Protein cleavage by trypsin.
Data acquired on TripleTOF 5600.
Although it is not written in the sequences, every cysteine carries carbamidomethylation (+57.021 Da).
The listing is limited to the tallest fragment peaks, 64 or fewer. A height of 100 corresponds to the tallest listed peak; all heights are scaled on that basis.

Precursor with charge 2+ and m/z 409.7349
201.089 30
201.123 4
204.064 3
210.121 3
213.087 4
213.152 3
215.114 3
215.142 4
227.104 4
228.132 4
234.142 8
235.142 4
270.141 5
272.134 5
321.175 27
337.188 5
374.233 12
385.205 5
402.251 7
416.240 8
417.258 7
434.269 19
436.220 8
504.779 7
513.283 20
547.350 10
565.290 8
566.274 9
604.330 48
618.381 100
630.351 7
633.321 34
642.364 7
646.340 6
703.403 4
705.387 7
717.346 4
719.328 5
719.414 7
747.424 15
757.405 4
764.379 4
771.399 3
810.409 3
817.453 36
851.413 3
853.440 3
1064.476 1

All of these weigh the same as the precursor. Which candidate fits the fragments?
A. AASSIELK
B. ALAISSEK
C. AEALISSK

C, which is AEALISSK.

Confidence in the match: 99%
Interpreted peaks:
m/z 618.381: y6
m/z 201.089: b2
m/z 321.175: y3
m/z 434.269: y4
m/z 747.424: y7
m/z 547.350: y5
m/z 234.142: y2
m/z 385.205: b4
m/z 201.123: IS internal